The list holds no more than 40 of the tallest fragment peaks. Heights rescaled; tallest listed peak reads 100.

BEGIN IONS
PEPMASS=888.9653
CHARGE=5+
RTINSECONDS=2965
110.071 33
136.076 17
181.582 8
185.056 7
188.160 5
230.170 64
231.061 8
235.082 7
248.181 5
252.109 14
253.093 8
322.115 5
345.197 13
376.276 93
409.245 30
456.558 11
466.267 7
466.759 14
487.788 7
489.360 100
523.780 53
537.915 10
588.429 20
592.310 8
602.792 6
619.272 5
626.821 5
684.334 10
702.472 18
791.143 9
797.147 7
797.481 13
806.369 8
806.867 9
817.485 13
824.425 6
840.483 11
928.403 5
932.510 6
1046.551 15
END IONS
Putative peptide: [+229.1629]-DK[+229.1629]DNDHS[+79.9663]DEDEDDDDDDDDNHNHYNSNNVIK[+229.1629] (90%)
Modified residues: a TMT 6/10/11-plex tag on the N-terminus, a TMT 6/10/11-plex tag on K2, phosphorylation on S7 and a TMT 6/10/11-plex tag on K31; Theoretical neutral mass: 4439.8052 Da; Mass error: -3.4 ppm; Share of listed intensity explained: 80%; Backbone bonds with an ion: 9 of 30; Protein's organism: Plasmodium falciparum; Residues whose order the peaks leave open: K2-D3, S7-N27
Fragment annotation: {"376.28": "y1", "489.36": "y2", "588.43": "y3", "702.47": "y4", "345.20": "b1", "817.49": "b3", "409.25": "b3 2+", "466.27": "b4 2+", "1046.55": "b5", "523.78": "b5 2+", "592.31": "b6 2+", "626.82": "b7-H3PO4 2+", "684.33": "b8-H3PO4 2+", "806.37": "b10-H3PO4 2+", "928.40": "b12-H3PO4 2+", "231.06": "internal DD", "252.11": "internal NH", "253.09": "internal DH", "110.07": "H immonium", "136.08": "Y immonium", "230.17": "whole tag", "806.87": "b10-H3PO4 2+ isotope"}

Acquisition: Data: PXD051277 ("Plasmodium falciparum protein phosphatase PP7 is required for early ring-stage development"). The origin of the sample is Plasmodium falciparum 3D7. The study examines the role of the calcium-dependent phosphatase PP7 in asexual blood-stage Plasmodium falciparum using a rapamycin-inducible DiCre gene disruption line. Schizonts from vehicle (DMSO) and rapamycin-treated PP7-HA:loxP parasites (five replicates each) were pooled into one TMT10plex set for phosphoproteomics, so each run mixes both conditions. Sample details: strain: 3D7 DiCre PP7-HA:loxP; material: schizonts (saponin-lysed parasite pellet); medium: RPMI 1640 with Albumax II in human erythrocytes; extract: SMOAC phosphopeptide enrichment, basic reversed-phase fractionation; tmt channels: vehicle (DMSO) vs rapamycin-induced PP7 disruption, 5 each; fraction: fraction 4. Digest: trypsin. Data were collected with HCD fragmentation on Orbitrap Eclipse.